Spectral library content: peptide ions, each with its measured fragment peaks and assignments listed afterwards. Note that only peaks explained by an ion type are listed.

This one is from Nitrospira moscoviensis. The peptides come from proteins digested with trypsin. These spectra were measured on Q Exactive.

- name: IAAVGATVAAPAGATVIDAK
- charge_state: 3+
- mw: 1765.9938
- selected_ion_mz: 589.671
|M/Z|RA|label|
|:---|:---|:---|
|129.102|100|y1-H2O|
|942.522|100|y10|
|566.331|71|b7-H2O|
|218.148|69|y2|
|774.433|68|y8|
|256.164|63|b3|
|845.471|63|y9|
|185.127|62|b2|
|157.132|61|a2|
|147.112|52|y1|
|446.260|47|y4|
|297.154|42|int. APAG|
|226.117|41|int. PAG|
|329.180|39|int. VGAT|
|311.170|35|int. AAPA|
|201.121|30|y2-NH3|
|471.762|29|y10^2|
|646.363|28|y6|
|130.085|26|y1-NH3|
|497.271|25|int. PAGATV|
|212.102|24|int. GAT-H2O|
|545.325|23|y5|
|398.202|23|int. PAGAT|
|230.113|20|int. GAT|
|665.395|20|b8-H2O|
|584.340|19|b7|
|333.170|18|y3|
|736.437|18|b9-H2O|
|200.139|17|y2-H2O|
|228.133|16|int. AVG|
|240.134|15|int. AAP|
Estimated probability: 99%

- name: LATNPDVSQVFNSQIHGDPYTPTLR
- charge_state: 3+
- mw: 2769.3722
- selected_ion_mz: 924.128
|M/Z|RA|label|
|:---|:---|:---|
|847.462|100|y7|
|1156.568|28|y10|
|1019.507|25|y9|
|216.097|19|int. TN|
|213.086|19|int. PD|
|486.301|18|y4|
|312.153|13|int. PDV|
|873.426|11|y15^2|
|268.164|10|b3-H2O|
|1030.505|10|y18^2|
|315.163|9|int. VSQ|
|1745.852|9|y15|
|1269.658|8|y11|
|578.788|8|y10^2|
|286.174|8|b3|
|1080.537|7|y19^2 M+1|
|382.209|7|b4-H2O|
|527.243|6|int. PDVSQ|
|1484.738|6|y13|
|198.086|6|int. TN-H2O|
|587.347|6|y5|
|1186.091|6|y21^2|
|962.488|6|y8|
|742.872|6|y13^2|
|212.102|5|int. NP|
|626.313|4|int. PDVSQV|
|1080.040|4|y19^2|
|287.133|4|int. ATN|
|1138.551|4|y10-H2O|
|399.187|4|int. PDVS|
|310.110|4|int. HGD|
|1397.698|4|y12|
|469.277|3|y4-NH3|
|1021.992|3|y18-NH3^2|
|791.381|3|y14-NH3^2|
|269.124|3|int. ATN-H2O|
|1177.571|3|y21-NH3^2|
|400.219|3|b4|
|297.154|3|int. VSQ-H2O|
|595.271|3|b6-NH3|
|750.414|2|y6|
|288.202|2|y2|
|829.458|2|y7-H2O|
|383.194|2|b4-NH3|
|423.197|2|int. IHGD|
|978.477|2|y17-NH3^2|
|327.127|2|int. NPD|
Estimated probability: 99%

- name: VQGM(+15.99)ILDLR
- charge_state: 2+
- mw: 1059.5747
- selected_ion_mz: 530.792
|M/Z|RA|label|
|:---|:---|:---|
|86.097|100|imm(L/I)|
|288.202|54|y2|
|769.453|30|y7-CH4SO|
|175.118|24|y1|
|101.071|21|imm(Q)|
|84.045|13|imm(Q-NH3)|
|228.133|11|b2|
|211.107|10|b2-NH3|
|833.446|9|y7|
|403.228|8|y3|
|112.087|8|imm(R-NH3)|
|285.157|6|b3|
|629.396|6|y5|
|158.092|6|y1-NH3|
|516.312|5|y4|
|481.273|4|b5-CH4SO|
|200.138|3|a2|
Estimated probability: 99%

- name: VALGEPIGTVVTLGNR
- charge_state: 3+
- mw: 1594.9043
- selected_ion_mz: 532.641
|M/Z|RA|label|
|:---|:---|:---|
|560.314|100|y5|
|659.380|85|y6|
|346.183|69|y3|
|171.112|64|b2|
|459.265|62|y4|
|175.118|58|y1|
|916.513|31|y9|
|143.117|29|a2|
|329.153|25|y3-NH3|
|145.086|18|y2^2|
|820.448|16|b9-H2O|
|158.091|14|y1-NH3|
|284.124|14|int. GEP|
|758.449|12|y7|
|369.213|12|int. PIGT|
|898.503|11|y9-H2O|
Estimated probability: 99%

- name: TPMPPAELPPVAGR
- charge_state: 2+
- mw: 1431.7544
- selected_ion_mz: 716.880
|M/Z|RA|label|
|:---|:---|:---|
|552.312|100|y11^2|
|596.348|44|y6|
|1006.562|44|y10|
|104.053|26|imm(M)|
|1103.618|25|y11|
|199.107|20|b2|
|175.118|18|y1|
|709.433|14|y7|
|201.105|13|int. PM-CO|
|169.096|11|int. PA|
|298.138|11|int. PAE|
|503.783|10|y10^2|
|171.112|10|a2|
|411.219|10|y8-NH3^2|
|395.190|10|int. PPAE|
|312.136|9|b3-H2O|
|508.272|9|int. PPAEL|
|909.505|8|y9|
|838.469|6|y8|
|229.100|6|int. PM|
|499.294|5|y5|
|141.102|5|int. PA-CO|
|129.066|4|int. AG|
|181.096|3|b2-H2O|
|195.113|3|int. PP|
Estimated probability: 99%

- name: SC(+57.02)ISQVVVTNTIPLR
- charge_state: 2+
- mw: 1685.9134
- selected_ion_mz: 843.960
|M/Z|RA|label|
|:---|:---|:---|
|385.253|100|y3|
|1012.611|97|y9|
|248.069|84|b2|
|1111.671|56|y10|
|814.468|52|y7|
|913.540|52|y8|
|175.118|49|y1|
|1326.767|33|y12|
|361.152|26|b3|
|1239.732|18|y11|
|216.096|16|int. SQ|
|713.431|14|y6|
|368.228|14|y3-NH3|
|201.122|13|int. IS|
|315.165|12|int. SQV|
|220.075|12|a2|
|558.233|11|b5-H2O|
|675.308|11|b6|
|498.336|9|y4|
|329.179|9|int. ISQ|
|430.169|8|b4-H2O|
|297.154|8|int. SQV-H2O|
|994.599|8|y9-H2O|
|774.375|8|b7|
|133.042|8|imm(C(cam))|
|183.147|8|int. IP-CO|
|211.143|7|int. IP|
Estimated probability: 99%